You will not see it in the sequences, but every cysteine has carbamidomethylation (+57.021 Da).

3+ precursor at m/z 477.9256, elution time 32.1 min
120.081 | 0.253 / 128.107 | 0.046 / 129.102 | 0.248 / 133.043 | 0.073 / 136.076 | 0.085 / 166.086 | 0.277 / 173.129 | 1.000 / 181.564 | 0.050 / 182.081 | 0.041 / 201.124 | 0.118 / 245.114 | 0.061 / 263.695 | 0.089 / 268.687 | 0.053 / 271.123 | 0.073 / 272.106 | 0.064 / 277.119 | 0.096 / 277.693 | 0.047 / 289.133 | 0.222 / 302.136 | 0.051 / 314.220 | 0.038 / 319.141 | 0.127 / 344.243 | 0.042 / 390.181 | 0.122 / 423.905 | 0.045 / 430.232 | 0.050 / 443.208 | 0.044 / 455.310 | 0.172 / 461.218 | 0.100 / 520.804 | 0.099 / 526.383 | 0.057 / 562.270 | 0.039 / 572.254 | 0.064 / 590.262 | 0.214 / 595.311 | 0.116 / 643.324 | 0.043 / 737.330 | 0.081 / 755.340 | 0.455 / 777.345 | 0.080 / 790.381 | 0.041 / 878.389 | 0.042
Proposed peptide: RIGKVTSEELHY
Conf.: 0.90
Formula: C63H102N18O20 | Calculated monoisotopic mass: 1430.7518 Da | Intensity explained: 13% | Bond coverage: 5 of 11 | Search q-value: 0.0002 | Neutral mass: 1430.755 Da | Order taken from the database: R1-K4, S7-L10
Peak assignments: y1+ at 182.081 | y2+ at 319.141 | y6+ at 777.345 | y7+ at 878.389 | b4+ at 455.310 | b5++ at 277.693 | b5-H2O++ at 268.687 | Imm-Y at 136.076

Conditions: Sample: Homo sapiens. The digestion used chymotrypsin. MS2 spectra: HCD, acquired on Orbitrap Eclipse.